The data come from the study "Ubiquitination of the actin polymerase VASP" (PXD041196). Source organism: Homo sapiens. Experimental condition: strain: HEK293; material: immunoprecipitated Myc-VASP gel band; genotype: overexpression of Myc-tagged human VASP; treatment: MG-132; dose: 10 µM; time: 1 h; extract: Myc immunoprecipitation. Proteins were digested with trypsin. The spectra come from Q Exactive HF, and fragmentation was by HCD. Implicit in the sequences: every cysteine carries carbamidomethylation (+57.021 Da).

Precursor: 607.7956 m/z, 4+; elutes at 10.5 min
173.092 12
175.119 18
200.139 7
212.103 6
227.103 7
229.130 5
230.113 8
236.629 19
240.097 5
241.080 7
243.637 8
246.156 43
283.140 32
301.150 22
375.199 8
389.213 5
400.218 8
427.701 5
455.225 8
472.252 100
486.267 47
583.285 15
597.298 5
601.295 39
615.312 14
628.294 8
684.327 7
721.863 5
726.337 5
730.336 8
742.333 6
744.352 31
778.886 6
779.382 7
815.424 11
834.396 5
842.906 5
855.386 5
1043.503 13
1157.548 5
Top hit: ATQVGEKTPKDESANQEE[Methyl]PEAR [45%]; or ATQVGEKTPKDESANQE[Methyl]EPEAR [40%]
Source protein: Vasodilator-stimulated phosphoprotein (VASP, P50552) | Taxon: Homo sapiens | Neutral mass: 2427.153 Da
Ion assignments (best match):
173.092 12 b2
175.119 18 y1
200.139 7 unassigned
212.103 6 internal TQ-H2O
227.103 7 internal PE
229.130 5 y2-NH3
230.113 8 internal TQ
236.629 19 y4²⁺
240.097 5 unassigned
241.080 7 unassigned
243.637 8 unassigned
246.156 43 y2
283.140 32 b3-H2O
301.150 22 b3
375.199 8 y3
389.213 5 unassigned
400.218 8 b4
427.701 5 y7-H2O²⁺
455.225 8 y4-NH3
472.252 100 y4
486.267 47 unassigned
583.285 15 unassigned
597.298 5 y5-H2O
601.295 39 unassigned
615.312 14 y5
628.294 8 internal PKDESA
684.327 7 unassigned
721.863 5 b14²⁺
726.337 5 y6-H2O
730.336 8 unassigned
742.333 6 unassigned
744.352 31 y6
778.886 6 b15²⁺
779.382 7 b15²⁺ isotope
815.424 11 b8
834.396 5 b16-NH3²⁺
842.906 5 b16²⁺
855.386 5 y7-NH3
1043.503 13 unassigned
1157.548 5 unassigned